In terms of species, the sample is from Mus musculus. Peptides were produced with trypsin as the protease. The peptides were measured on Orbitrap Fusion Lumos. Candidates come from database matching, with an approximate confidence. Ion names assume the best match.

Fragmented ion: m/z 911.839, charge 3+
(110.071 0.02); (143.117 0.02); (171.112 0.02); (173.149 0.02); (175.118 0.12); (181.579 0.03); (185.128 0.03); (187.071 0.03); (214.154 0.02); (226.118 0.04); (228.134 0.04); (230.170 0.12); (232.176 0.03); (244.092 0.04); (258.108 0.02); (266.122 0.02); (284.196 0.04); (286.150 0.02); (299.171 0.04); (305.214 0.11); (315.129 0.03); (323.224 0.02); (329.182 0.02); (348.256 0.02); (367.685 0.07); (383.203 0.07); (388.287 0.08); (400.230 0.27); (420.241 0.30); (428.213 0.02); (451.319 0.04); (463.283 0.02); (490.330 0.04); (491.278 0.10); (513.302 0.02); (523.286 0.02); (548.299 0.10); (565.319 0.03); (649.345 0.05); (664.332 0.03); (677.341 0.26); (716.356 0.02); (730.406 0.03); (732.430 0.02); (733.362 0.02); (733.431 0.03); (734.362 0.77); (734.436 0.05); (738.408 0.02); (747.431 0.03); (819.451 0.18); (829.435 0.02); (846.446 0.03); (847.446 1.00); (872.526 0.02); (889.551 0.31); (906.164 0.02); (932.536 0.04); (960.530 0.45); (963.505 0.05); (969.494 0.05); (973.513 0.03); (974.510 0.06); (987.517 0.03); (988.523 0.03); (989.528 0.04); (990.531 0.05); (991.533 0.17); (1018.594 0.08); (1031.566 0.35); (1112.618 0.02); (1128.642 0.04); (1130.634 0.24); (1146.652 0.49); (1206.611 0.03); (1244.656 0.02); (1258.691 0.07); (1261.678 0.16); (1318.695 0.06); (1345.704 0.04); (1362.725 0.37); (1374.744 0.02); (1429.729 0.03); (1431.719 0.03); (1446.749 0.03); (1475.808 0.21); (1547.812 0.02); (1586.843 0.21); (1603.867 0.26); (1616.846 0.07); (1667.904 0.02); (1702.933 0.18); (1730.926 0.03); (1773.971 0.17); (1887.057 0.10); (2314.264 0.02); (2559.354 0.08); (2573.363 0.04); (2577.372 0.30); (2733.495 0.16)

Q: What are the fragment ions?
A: internal GL-CO at 143.117 | internal GL at 171.112 | y_1 at 175.118 | internal LA at 185.128 | internal GE at 187.071 | internal PQ at 226.118 | internal VQ at 228.134 | internal DQ at 244.092 | internal QE at 258.108 | internal GLL at 284.196 | y_2-NH3 at 286.150 | internal AVQ at 299.171 | cleaved tag at 305.214 | internal QEG at 315.129 | y_3-NH3 at 383.203 | y_3 at 400.230 | b_1 at 420.241 | a_2 at 463.283 | internal GK(+304.21) at 490.330 | b_2 at 491.278 | b_3 at 548.299 | y_7-NH3^2 at 565.319 | a_4 at 649.345 | b_4 at 677.341 | b_5-H2O at 716.356 | b_5 at 734.362 | y_10^2 at 738.408 | internal QEGK(+304.21) at 747.431 | a_6 at 819.451 | b_6-H2O at 829.435 | b_6 at 847.446 | y_5-NH3 at 872.526 | y_5 at 889.551 | prec-NH3^3 at 906.164 | a_7 at 932.536 | b_7 at 960.530 | y_6 at 1018.594 | b_8 at 1031.566 | b_9-H2O at 1112.618 | y_7-H2O at 1128.642 | b_9 at 1130.634 | y_7 at 1146.652 | y_8-NH3 at 1244.656 | b_10 at 1258.691 | y_8 at 1261.678 | y_9-NH3 at 1345.704 | y_9 at 1362.725 | y_10 at 1475.808 | y_11-NH3 at 1586.843 | y_11 at 1603.867 | y_12 at 1702.933 | y_13 at 1773.971 | y_14 at 1887.057 | y_19 at 2314.264 | prec at 2733.495

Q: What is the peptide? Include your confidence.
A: (+304.21)-DAGEGLLAVQITDQEGK(+304.21)PQR
Assignment confidence: 99%

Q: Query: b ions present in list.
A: b1, b2, b3, b4, b5, b6, b7, b8, b9 and b10.